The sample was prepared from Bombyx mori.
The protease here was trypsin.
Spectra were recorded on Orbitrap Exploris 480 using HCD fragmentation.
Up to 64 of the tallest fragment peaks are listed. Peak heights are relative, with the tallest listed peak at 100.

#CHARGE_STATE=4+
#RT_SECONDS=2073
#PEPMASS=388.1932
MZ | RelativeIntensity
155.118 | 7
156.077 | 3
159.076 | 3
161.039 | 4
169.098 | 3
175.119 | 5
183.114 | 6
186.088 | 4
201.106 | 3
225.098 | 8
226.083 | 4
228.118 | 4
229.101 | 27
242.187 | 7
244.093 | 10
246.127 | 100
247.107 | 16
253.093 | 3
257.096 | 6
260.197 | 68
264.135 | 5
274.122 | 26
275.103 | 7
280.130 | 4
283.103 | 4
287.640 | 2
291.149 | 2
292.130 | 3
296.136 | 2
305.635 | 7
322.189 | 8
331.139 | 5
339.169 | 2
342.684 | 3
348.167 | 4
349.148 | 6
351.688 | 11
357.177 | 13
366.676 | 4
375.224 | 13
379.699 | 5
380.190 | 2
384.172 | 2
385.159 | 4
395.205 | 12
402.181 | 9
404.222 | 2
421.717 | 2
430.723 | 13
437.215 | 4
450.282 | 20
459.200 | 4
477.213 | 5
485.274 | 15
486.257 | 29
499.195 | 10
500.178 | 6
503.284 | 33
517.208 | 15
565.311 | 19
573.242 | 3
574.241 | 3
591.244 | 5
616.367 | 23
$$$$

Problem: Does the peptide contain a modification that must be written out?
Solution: Modifications to report: none.

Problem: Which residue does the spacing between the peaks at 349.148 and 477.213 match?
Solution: Taking the difference yields 128.065, in agreement with glutamine (Q), residue mass 128.059.

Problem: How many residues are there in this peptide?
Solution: The peptide has 13 residues.

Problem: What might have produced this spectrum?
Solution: QYGQNVASHDFRK (confidence 0.99)

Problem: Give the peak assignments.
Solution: a2 at 264.135; b2-18 at 274.122; b2-17 at 275.103; b2 at 292.130; int(ASH) at 296.136; b3-18 at 331.139; y5-18^2+ at 342.684; b3 at 349.148; y5^2+ at 351.688; y6^2+ at 395.205; y7-18^2+ at 421.717; y7^2+ at 430.723; y3 at 450.282; b4-18 at 459.200; b4 at 477.213; y4 at 565.311; b5-18 at 573.242

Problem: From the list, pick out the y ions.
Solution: y3, y4, y5, y6 and y7.

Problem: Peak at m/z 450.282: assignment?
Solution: m/z 450.282 is y3: the last 3 residues (FRK), charge 1+.